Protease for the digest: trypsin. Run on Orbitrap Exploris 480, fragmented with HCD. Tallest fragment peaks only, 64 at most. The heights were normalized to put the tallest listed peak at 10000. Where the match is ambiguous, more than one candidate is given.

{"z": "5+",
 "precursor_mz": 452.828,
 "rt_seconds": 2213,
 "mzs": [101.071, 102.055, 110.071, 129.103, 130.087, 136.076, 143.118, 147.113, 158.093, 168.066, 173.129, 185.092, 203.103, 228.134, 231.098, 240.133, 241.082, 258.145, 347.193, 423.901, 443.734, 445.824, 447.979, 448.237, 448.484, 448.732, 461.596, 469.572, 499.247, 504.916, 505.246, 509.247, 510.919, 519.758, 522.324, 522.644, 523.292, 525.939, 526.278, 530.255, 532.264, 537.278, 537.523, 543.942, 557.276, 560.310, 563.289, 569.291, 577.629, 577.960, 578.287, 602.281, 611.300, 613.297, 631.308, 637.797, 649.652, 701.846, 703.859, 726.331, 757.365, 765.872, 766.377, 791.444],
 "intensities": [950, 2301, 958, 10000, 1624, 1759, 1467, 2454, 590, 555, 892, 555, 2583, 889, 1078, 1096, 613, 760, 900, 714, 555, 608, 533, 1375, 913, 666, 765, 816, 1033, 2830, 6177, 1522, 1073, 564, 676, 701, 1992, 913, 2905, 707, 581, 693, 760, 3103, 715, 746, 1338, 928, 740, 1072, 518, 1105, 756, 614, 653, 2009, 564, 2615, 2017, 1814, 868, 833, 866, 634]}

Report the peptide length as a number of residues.
It has 20 residues.

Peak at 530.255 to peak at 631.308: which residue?
That is a gap of 101.053, so it matches threonine (T) (residue mass 101.048).

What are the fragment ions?
y(1) +K 147.113
y(3) +AE 347.193
y(4) +T 448.237
y(5) +Y 611.300
y(6) +D 726.331
y(8)++ +YK 509.247
y(10)++ +GE 602.281
y(11)++ +A 637.797
y(12)++ +K 701.846
y(13)++ +Q 765.872
y(13)+++ 510.919
y(14)+++ +V 543.942
y(15)+++ +T 577.629
y(17)+++ +DT 649.652
b(5) 530.255
b(6) +T 631.308
b(13)++ 703.859
b(13)+++ 469.572
y(1)-H2O 129.103
y(1)-NH3 130.087
y(2)-H2O 258.145
y(13)-NH3++ 757.365
b(6)-H2O 613.297
a(2) 158.093
imm Q 101.071
imm E 102.055
imm Y 136.076
y(15)+++ 13C 577.960
y(13)++ 13C 766.377

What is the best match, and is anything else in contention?
NAKDTTVQKAGEYKDYTAEK
Estimated confidence: 99%
Other candidates: -

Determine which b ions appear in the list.
b5, b6 and b13.

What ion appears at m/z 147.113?
m/z 147.113 = y(1); the last residue (K), charge 1+.